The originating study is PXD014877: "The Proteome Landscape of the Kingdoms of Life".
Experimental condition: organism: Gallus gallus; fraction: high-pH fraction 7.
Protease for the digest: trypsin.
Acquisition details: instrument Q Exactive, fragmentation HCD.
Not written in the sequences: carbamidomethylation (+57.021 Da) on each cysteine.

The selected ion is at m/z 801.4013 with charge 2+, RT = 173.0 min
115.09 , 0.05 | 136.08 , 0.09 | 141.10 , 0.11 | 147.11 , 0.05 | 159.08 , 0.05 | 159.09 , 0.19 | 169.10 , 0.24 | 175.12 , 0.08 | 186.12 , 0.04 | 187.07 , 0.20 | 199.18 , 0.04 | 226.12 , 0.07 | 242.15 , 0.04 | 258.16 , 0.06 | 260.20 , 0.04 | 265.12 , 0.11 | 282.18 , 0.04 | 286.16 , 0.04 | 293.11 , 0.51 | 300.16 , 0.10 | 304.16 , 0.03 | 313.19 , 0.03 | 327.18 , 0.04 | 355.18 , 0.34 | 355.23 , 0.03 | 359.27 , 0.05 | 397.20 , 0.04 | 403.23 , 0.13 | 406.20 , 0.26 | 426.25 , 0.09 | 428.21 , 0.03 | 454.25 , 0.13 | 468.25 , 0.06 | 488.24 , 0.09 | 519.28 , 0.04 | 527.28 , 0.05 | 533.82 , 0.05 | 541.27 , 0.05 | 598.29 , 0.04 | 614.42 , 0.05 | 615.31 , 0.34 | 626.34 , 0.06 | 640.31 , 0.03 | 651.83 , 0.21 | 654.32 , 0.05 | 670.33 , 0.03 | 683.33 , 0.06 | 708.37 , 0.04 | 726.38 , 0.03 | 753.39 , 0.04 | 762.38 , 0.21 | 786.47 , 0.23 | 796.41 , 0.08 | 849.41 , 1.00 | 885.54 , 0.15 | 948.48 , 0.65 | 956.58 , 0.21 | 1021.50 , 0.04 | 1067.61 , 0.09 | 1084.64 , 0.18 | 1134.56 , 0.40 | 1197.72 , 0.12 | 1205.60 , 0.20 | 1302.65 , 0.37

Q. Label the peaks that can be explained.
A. 175.12 [y1 +R], 304.16 [y2 +E], 403.23 [y3 +V], 615.31 [y5 +PD], 762.38 [y6 +F], 849.41 [y7 +S], 948.48 [y8 +V], 1134.56 [y9 +W], 1205.60 [y10 +A], 1302.65 [y11 +P], 651.83 [y11 2+], 708.37 [y12 2+ +L], 187.07 [b2 +GE], 300.16 [b3 +L], 397.20 [b4 +P], 468.25 [b5 +A], 654.32 [b6 +W], 753.39 [b7 +V], 159.08 [a2], 141.10 [int PA-CO], 169.10 [int PA], 258.16 [int WV-CO], 282.18 [int LPA], 286.16 [int WV], 355.18 [int PAW], 454.25 [int PAWV], 159.09 [imm(W)]

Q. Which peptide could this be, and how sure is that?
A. GELPAWVSFPDVER
How sure: 99%
Probable co-eluting peptide: YEIIQAVGDAAIVIK [z=2] - 147.11 [y1], 260.20 [y2], 293.11 [b2], 359.27 [y3], 406.20 [b3], 519.28 [b4], 614.42 [y6], 786.47 [y8], 885.54 [y9], 956.58 [y10], 1084.64 [y11], 1197.72 [y12]